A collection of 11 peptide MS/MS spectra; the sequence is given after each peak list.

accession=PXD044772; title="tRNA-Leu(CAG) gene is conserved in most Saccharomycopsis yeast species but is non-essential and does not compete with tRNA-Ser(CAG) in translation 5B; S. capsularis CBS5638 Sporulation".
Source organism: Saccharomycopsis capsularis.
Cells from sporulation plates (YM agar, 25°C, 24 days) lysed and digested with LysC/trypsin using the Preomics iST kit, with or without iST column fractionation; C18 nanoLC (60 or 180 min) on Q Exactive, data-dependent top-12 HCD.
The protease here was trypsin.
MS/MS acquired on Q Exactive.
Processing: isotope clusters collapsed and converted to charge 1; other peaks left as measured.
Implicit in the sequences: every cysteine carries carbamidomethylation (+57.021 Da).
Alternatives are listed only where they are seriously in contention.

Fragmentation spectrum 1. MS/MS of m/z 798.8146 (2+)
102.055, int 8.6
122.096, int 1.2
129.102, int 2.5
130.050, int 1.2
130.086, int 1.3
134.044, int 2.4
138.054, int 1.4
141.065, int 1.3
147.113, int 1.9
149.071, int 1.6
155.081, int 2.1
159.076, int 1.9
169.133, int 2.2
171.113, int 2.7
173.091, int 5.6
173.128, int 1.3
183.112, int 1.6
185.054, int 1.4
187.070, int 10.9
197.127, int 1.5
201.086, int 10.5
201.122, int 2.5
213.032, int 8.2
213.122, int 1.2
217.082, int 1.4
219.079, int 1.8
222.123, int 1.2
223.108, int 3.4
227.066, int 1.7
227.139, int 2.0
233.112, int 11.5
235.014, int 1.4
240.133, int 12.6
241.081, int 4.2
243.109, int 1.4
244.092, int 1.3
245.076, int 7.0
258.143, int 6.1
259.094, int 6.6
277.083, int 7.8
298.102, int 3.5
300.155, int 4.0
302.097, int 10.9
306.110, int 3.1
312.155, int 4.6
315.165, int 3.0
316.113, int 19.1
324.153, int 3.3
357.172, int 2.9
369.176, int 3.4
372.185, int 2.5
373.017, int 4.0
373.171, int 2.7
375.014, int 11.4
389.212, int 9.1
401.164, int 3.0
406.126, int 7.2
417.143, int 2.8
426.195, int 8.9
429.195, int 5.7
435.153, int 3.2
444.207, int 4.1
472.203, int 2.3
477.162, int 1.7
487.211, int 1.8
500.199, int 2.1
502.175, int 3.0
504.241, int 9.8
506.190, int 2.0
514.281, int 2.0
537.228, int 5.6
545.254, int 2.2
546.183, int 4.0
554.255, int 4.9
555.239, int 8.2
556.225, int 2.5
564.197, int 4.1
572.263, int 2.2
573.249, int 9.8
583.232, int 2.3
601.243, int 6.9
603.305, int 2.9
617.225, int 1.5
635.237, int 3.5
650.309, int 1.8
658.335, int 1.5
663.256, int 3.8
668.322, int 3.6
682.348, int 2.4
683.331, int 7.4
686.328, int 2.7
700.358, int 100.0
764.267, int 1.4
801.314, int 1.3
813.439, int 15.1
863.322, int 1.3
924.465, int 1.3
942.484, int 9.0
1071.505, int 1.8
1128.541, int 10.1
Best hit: AEDEGVAESAM[Oxidation]EEVD [90%]
Peaks accounted for: 134.044 is y1; 233.112 is y2; 201.086 is b2; 316.113 is b3; 502.175 is b5; 601.243 is b6; 801.314 is b8; 298.102 is b3-H2O; 583.232 is b6-H2O; 173.091 is a2; 573.249 is a6; 102.055 is immonium E

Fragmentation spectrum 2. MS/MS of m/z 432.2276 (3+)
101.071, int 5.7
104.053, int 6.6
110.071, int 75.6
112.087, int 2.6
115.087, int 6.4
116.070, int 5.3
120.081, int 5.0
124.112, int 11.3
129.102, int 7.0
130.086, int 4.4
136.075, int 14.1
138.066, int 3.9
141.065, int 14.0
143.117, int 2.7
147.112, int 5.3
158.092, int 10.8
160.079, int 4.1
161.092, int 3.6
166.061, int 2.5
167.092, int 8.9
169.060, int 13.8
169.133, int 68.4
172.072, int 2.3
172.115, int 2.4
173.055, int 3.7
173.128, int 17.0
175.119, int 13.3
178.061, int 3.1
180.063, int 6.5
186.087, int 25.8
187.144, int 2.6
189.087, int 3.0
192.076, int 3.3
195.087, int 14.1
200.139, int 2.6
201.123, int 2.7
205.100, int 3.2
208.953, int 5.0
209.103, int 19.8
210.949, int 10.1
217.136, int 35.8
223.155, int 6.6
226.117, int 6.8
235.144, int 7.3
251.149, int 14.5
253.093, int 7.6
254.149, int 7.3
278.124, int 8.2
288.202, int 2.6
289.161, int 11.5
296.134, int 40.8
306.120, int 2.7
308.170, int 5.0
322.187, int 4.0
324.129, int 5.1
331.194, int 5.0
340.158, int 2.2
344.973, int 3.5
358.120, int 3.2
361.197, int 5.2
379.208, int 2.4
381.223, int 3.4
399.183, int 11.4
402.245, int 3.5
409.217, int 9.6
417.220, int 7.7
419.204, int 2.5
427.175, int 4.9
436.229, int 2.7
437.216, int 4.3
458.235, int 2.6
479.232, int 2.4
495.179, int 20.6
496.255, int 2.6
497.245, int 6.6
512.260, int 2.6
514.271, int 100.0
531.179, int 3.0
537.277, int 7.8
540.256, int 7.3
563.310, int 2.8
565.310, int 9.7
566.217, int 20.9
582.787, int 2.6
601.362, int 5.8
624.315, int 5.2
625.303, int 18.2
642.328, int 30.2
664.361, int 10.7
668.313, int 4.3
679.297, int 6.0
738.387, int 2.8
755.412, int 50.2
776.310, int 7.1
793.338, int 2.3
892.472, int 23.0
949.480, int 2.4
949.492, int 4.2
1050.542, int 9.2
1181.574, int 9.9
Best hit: IMTGHLQPQGGR [99%]
Peaks accounted for: 175.119 is y1; 289.161 is y3; 417.220 is y4; 514.271 is y5; 642.328 is y6; 755.412 is y7; 892.472 is y8; 949.492 is y9; 1050.542 is y10; 1181.574 is y11; 540.256 is b5; 158.092 is y1-NH3; 497.245 is y5-NH3; 625.303 is y6-NH3; 738.387 is y7-NH3; 582.787 is y11-NH3++; 217.136 is a2; 512.260 is a5; 167.092 is internal GH-CO; 186.087 is internal QG; 195.087 is internal GH; 223.155 is internal HL-CO; 226.117 is internal QP; 251.149 is internal HL; 278.124 is internal TGH-H2O; 296.134 is internal TGH; 308.170 is internal GHL; 340.158 is internal PQGG; 379.208 is internal HLQ; 409.217 is internal TGHL; 427.175 is internal MTGH; 436.229 is internal GHLQ; 101.071 is immonium Q; 104.053 is immonium M; 110.071 is immonium H; 112.087 is immonium R-NH3

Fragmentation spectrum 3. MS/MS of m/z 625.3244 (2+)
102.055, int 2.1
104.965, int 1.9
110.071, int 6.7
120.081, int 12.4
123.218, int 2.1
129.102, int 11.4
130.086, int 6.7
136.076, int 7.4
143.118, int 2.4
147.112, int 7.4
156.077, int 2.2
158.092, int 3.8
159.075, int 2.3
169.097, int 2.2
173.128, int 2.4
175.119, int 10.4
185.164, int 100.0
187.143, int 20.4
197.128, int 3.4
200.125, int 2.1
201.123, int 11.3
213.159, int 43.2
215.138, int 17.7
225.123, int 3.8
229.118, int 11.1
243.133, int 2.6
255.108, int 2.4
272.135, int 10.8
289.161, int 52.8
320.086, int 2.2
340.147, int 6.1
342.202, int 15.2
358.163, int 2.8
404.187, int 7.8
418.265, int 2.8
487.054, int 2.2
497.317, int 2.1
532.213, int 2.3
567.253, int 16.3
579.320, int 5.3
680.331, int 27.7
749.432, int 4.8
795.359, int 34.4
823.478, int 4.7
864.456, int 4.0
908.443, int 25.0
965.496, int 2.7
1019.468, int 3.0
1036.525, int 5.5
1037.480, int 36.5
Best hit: LVELDLYDNR [99%]
Peaks accounted for: 175.119 is y1; 289.161 is y2; 404.187 is y3; 567.253 is y4; 680.331 is y5; 795.359 is y6; 908.443 is y7; 1037.480 is y8; 213.159 is b2; 342.202 is b3; 158.092 is y1-NH3; 272.135 is y2-NH3; 1019.468 is y8-H2O; 185.164 is a2; 201.123 is internal VE-CO; 215.138 is internal EL-CO; 225.123 is internal EL-H2O; 229.118 is internal VE; 243.133 is internal EL; 102.055 is immonium E; 136.076 is immonium Y

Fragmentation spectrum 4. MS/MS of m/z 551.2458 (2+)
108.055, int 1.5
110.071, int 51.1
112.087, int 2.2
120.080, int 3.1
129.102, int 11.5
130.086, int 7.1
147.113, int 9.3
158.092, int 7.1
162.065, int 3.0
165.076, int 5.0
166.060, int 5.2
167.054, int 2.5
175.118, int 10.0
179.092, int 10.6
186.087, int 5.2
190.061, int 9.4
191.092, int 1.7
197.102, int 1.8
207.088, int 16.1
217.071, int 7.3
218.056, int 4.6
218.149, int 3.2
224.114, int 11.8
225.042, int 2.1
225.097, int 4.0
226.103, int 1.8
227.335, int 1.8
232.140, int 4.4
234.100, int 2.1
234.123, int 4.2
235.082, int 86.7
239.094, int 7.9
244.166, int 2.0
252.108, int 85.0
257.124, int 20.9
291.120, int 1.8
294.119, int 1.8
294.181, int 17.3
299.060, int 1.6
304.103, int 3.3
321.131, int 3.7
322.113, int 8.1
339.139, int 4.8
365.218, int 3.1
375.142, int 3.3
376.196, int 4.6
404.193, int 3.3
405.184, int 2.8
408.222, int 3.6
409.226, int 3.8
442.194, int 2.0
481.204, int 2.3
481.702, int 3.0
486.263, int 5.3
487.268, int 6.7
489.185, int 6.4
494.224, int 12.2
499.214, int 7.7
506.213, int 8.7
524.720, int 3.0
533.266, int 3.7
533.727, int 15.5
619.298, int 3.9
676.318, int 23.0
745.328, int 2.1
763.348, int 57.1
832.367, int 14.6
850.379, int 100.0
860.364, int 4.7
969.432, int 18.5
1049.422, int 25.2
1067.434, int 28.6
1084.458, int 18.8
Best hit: NHSSGLNCGR [99%]
Peaks accounted for: 175.118 is y1; 232.140 is y2; 506.213 is y4; 619.298 is y5; 676.318 is y6; 763.348 is y7; 850.379 is y8; 494.224 is y9++; 252.108 is b2; 339.139 is b3; 158.092 is y1-NH3; 375.142 is y3-NH3; 489.185 is y4-NH3; 832.367 is y8-H2O; 969.432 is y9-H2O; 234.100 is b2-H2O; 235.082 is b2-NH3; 321.131 is b3-H2O; 322.113 is b3-NH3; 224.114 is a2; 197.102 is internal HS-CO; 207.088 is internal HS-H2O; 225.097 is internal HS; 110.071 is immonium H; 112.087 is immonium R-NH3

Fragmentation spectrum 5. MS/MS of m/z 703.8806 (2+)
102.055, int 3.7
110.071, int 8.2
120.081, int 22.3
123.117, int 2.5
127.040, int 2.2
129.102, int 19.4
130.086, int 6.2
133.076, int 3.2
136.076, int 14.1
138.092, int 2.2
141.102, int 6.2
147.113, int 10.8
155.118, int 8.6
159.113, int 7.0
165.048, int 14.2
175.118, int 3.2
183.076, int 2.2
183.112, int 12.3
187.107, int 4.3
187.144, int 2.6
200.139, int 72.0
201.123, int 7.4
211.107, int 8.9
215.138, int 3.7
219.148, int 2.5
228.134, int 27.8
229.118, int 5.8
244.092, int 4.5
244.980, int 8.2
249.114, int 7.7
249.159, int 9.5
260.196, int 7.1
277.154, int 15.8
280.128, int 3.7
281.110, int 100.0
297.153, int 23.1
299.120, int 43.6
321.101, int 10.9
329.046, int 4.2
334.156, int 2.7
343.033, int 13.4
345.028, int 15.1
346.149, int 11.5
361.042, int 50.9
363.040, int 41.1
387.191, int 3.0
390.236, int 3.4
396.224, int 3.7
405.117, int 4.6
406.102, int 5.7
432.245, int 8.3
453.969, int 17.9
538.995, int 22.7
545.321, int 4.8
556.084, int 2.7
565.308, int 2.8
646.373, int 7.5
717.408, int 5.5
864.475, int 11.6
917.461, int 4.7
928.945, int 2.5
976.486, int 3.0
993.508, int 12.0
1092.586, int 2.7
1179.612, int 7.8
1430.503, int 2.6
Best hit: NLSVEFATLGDLK [99%]
Peaks accounted for: 147.113 is y1; 260.196 is y2; 432.245 is y4; 545.321 is y5; 646.373 is y6; 717.408 is y7; 864.475 is y8; 993.508 is y9; 1092.586 is y10; 1179.612 is y11; 228.134 is b2; 129.102 is y1-H2O; 130.086 is y1-NH3; 976.486 is y9-NH3; 211.107 is b2-NH3; 297.153 is b3-H2O; 396.224 is b4-H2O; 200.139 is a2; 102.055 is immonium E; 120.081 is immonium F

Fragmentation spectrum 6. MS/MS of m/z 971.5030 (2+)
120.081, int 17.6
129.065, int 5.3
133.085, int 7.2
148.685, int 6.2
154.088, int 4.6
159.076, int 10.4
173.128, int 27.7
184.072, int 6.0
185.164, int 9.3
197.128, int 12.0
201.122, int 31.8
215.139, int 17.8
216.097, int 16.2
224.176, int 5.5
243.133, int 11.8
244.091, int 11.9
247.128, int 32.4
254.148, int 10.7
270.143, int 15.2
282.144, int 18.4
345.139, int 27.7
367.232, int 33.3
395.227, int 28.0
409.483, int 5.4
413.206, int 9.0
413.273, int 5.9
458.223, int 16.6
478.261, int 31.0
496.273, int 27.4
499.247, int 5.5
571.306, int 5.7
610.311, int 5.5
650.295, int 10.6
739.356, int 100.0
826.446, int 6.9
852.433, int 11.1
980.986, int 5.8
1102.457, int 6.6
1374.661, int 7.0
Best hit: [Gln->pyro-Glu]-QAVITNELVDIITGASSLD [90%]
Peaks accounted for: 247.128 is y2; 650.295 is y7; 282.144 is b3; 395.227 is b4; 496.273 is b5; 610.311 is b6; 739.356 is b7; 852.433 is b8; 478.261 is b5-H2O; 254.148 is a3; 367.232 is a4; 129.065 is internal GA; 159.076 is internal TG; 173.128 is internal SL-CO; 197.128 is internal IT-H2O; 201.122 is internal SL; 215.139 is internal IT; 216.097 is internal TN; 243.133 is internal EL; 244.091 is internal NE; 345.139 is internal TNE; 458.223 is internal ITNE

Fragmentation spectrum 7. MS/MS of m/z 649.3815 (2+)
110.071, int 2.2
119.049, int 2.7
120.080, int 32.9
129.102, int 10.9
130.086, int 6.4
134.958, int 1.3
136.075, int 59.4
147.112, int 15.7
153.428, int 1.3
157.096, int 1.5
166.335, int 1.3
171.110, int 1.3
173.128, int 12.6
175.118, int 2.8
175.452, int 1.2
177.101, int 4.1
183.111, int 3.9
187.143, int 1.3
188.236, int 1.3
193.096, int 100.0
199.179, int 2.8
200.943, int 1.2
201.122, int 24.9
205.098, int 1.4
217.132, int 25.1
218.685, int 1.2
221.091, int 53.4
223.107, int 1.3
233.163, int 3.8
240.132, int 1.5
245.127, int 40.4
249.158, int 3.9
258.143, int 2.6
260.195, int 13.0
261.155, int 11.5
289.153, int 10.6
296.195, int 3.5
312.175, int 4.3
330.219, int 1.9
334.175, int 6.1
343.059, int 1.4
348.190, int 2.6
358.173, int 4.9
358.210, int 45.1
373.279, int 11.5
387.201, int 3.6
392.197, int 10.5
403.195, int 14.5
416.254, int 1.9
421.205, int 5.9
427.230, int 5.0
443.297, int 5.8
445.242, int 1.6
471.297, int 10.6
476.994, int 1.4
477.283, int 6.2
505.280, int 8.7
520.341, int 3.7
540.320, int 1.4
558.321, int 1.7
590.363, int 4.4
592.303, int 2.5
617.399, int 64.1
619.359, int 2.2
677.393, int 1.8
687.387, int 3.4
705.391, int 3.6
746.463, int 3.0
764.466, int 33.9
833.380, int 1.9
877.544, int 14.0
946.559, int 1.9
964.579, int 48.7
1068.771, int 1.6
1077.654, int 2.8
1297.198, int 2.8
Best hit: GYISLFPFLLK [99%]
Peaks accounted for: 147.112 is y1; 260.195 is y2; 373.279 is y3; 520.341 is y4; 617.399 is y5; 764.466 is y6; 877.544 is y7; 964.579 is y8; 1077.654 is y9; 221.091 is b2; 334.175 is b3; 421.205 is b4; 129.102 is y1-H2O; 130.086 is y1-NH3; 403.195 is b4-H2O; 193.096 is a2; 173.128 is internal IS-CO; 183.111 is internal IS-H2O; 201.122 is internal IS; 217.132 is internal FP-CO; 245.127 is internal FP; 348.190 is internal SLF; 358.210 is internal LFP; 445.242 is internal SLFP; 505.280 is internal LFPF; 120.080 is immonium F; 136.075 is immonium Y

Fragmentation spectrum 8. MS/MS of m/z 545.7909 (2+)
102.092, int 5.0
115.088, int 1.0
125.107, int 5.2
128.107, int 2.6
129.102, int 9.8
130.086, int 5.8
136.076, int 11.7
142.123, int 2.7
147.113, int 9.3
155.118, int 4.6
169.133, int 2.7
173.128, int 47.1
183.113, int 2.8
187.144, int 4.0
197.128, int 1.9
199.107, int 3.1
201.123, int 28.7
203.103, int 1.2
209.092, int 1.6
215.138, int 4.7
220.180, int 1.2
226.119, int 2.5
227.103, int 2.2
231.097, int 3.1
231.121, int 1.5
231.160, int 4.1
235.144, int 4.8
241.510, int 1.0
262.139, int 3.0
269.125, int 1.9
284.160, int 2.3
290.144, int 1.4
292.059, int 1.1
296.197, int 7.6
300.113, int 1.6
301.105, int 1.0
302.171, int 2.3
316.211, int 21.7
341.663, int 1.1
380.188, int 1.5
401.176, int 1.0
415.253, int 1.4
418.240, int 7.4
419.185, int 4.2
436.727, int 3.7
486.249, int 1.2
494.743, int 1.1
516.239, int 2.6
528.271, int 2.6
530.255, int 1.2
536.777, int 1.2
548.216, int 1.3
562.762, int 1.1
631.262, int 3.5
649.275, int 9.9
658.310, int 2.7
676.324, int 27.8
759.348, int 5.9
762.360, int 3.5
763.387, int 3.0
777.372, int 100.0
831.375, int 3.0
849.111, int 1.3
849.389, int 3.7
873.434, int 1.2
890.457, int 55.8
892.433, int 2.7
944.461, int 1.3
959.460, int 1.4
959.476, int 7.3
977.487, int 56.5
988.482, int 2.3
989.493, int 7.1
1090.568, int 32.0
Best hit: LSITEERDK [99%]
Peaks accounted for: 147.113 is y1; 262.139 is y2; 418.240 is y3; 676.324 is y5; 777.372 is y6; 890.457 is y7; 977.487 is y8; 201.123 is b2; 415.253 is b4; 944.461 is b8; 129.102 is y1-H2O; 130.086 is y1-NH3; 530.255 is y4-NH3; 658.310 is y5-H2O; 380.188 is y6-H2O++; 873.434 is y7-NH3; 436.727 is y7-H2O++; 959.476 is y8-H2O; 183.113 is b2-H2O; 296.197 is b3-H2O; 173.128 is a2; 1090.568 is parent; 187.144 is internal IT-CO; 197.128 is internal IT-H2O; 203.103 is internal TE-CO; 215.138 is internal IT; 231.097 is internal TE; 284.160 is internal SIT-H2O; 302.171 is internal SIT; 401.176 is internal ERD; 516.239 is internal TEER

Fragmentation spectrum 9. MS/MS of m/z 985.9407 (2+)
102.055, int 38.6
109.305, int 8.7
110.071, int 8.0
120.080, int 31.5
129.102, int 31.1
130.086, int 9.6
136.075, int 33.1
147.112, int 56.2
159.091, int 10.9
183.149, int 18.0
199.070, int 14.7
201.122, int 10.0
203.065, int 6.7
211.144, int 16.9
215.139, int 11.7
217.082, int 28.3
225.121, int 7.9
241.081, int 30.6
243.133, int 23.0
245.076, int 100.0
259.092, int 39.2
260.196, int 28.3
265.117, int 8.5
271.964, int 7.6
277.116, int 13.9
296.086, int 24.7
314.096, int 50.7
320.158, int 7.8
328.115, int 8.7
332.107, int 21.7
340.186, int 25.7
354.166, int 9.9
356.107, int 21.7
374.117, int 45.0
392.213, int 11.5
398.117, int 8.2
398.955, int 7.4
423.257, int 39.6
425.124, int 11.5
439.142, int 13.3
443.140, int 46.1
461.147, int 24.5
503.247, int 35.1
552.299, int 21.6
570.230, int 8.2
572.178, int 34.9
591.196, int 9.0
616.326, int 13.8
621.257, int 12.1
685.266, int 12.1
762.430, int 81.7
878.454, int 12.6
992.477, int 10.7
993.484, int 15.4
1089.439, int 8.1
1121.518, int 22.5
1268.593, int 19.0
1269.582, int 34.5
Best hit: ESDEELFEDDPIEYIK [99%]
Peaks accounted for: 147.112 is y1; 260.196 is y2; 423.257 is y3; 552.299 is y4; 762.430 is y6; 992.477 is y8; 1121.518 is y9; 1268.593 is y10; 217.082 is b2; 332.107 is b3; 461.147 is b4; 129.102 is y1-H2O; 130.086 is y1-NH3; 199.070 is b2-H2O; 314.096 is b3-H2O; 443.140 is b4-H2O; 572.178 is b5-H2O; 685.266 is b6-H2O; 102.055 is a1; 183.149 is internal PI-CO; 203.065 is internal SD; 211.144 is internal PI; 215.139 is internal EL-CO; 225.121 is internal EL-H2O; 241.081 is internal EE-H2O; 243.133 is internal EL; 245.076 is internal DE; 259.092 is internal EE; 277.116 is internal FE; 340.186 is internal PIE; 356.107 is internal DEE-H2O; 374.117 is internal DEE; 503.247 is internal PIEY; 616.326 is internal PIEYI; 120.080 is immonium F; 136.075 is immonium Y

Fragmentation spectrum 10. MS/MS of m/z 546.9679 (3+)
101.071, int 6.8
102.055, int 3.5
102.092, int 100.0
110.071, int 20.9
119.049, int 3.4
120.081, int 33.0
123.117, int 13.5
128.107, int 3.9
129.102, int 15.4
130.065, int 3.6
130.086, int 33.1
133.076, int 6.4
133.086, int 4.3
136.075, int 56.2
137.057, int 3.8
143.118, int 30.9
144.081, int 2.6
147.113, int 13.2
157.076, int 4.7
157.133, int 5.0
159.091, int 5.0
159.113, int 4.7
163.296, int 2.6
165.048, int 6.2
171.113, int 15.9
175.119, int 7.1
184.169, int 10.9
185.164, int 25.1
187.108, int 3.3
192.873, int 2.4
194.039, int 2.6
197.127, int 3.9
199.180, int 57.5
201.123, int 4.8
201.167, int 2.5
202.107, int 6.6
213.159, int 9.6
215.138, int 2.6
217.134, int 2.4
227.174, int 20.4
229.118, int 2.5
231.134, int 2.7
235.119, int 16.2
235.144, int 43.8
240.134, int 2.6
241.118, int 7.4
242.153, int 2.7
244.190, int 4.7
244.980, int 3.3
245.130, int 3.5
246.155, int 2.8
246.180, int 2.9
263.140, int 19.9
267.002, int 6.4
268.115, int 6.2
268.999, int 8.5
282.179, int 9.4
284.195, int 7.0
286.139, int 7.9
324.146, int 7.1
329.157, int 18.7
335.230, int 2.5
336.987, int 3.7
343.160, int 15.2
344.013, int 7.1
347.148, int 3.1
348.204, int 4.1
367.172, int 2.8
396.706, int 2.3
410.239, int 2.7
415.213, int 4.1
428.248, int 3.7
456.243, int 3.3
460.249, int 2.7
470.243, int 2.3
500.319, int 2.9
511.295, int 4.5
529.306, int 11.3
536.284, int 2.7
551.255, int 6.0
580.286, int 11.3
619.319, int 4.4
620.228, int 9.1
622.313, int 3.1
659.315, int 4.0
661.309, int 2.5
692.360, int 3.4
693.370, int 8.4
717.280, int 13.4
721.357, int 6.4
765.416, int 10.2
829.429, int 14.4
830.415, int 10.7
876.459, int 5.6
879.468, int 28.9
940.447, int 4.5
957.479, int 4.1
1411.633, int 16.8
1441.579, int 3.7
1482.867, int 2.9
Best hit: LLGIGDIQGLM[Oxidation]EHVK [99%]
Peaks accounted for: 147.113 is y1; 246.180 is y2; 659.315 is y5; 829.429 is y7; 415.213 is y7++; 957.479 is y8; 227.174 is b2; 284.195 is b3; 129.102 is y1-H2O; 130.086 is y1-NH3; 765.416 is y7-CH4SO; 940.447 is y8-NH3; 470.243 is y8-H2O++; 199.180 is a2; 101.071 is immonium Q; 102.055 is immonium E; 110.071 is immonium H

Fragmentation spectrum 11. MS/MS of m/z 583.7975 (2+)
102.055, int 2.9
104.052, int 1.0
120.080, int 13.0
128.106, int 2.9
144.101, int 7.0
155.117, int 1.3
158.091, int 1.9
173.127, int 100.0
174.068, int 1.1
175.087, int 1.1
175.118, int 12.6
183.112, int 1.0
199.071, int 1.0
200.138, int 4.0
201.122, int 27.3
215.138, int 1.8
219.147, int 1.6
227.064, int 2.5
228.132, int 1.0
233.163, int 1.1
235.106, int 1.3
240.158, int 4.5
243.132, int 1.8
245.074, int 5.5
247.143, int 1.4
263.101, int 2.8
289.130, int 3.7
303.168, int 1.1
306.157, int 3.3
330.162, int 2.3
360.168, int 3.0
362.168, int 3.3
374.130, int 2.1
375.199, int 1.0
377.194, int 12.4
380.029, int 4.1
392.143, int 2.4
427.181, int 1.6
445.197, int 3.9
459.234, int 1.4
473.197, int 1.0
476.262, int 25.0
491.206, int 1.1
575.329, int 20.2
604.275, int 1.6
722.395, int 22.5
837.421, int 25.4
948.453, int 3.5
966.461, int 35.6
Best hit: SLEDFVVAMR [99%]
Peaks accounted for: 175.118 is y1; 306.157 is y2; 377.194 is y3; 476.262 is y4; 575.329 is y5; 722.395 is y6; 837.421 is y7; 966.461 is y8; 201.122 is b2; 330.162 is b3; 158.091 is y1-NH3; 289.130 is y2-NH3; 360.168 is y3-NH3; 459.234 is y4-NH3; 948.453 is y8-H2O; 183.112 is b2-H2O; 427.181 is b4-H2O; 173.127 is a2; 215.138 is internal LE-CO; 219.147 is internal FV-CO; 227.064 is internal ED-H2O; 235.106 is internal DF-CO; 243.132 is internal LE; 245.074 is internal ED; 247.143 is internal FV; 263.101 is internal DF; 362.168 is internal DFV; 374.130 is internal EDF-H2O; 392.143 is internal EDF; 491.206 is internal EDFV; 102.055 is immonium E; 104.052 is immonium M; 120.080 is immonium F